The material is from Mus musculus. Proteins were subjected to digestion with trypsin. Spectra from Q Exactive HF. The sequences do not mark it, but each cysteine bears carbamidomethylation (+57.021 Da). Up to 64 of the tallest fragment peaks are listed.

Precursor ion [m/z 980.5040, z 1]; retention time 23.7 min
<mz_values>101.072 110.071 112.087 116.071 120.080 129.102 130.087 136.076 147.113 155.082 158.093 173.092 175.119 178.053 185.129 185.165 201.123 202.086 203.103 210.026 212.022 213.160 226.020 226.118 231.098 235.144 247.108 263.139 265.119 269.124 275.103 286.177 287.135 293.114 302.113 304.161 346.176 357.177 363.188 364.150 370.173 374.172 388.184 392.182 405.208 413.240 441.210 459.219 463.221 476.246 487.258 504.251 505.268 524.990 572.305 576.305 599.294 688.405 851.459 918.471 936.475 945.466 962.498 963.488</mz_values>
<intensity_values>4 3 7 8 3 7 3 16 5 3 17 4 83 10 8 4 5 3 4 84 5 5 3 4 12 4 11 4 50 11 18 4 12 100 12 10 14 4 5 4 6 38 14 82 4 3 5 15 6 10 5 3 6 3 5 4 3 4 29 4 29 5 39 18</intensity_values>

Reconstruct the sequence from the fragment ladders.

In neutral form, the 1+ precursor at m/z 980.5040 has a mass of 979.497 Da.

Beginning at water plus a proton (19.018), read the y ions from the C-terminus:
y1 175.119: +156.101 = R
y2 304.161: +129.042 = E
y3 405.208: +101.047 = T
y4 476.246: +71.038 = A
y6 688.405: +212.159 = perhaps L/I + V (order unknown)
y7 851.459: +163.054 = Y
MH+ minus the last y ion: 129.05 = E

The b series is read from the N-terminus and starts from a proton (1.007):
b2 293.114: +292.107 = perhaps E + Y (order unknown)
b3 392.182: +99.068 = V
b4 505.268: +113.086 = L/I
b5 576.305: +71.037 = A
The last b ion falls 386.19 short of MH+ minus water, which corresponds to unidentified residues

The matching peptide is EYVIATER; 979.497 Da is its calculated mass. The mass differences alone cannot distinguish L from I.

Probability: 99%
Fragment annotation: 175.12: y1, 304.16: y2, 405.21: y3, 476.25: y4, 688.41: y6, 851.46: y7, 293.11: b2, 392.18: b3, 505.27: b4, 576.31: b5, 459.22: y4-NH3, 572.31: y5-NH3, 487.26: b4-H2O, 265.12: a2, 962.50: precursor-H2O, 963.49: precursor-NH3, 155.08: int(AT-H2O), 173.09: int(AT), 185.13: int(IA), 185.17: int(VI-CO), 203.10: int(TE-CO), 213.16: int(VI), 231.10: int(TE), 235.14: int(YV-CO), 263.14: int(YV), 286.18: int(IAT), 112.09: immonium R-NH3, 136.08: immonium Y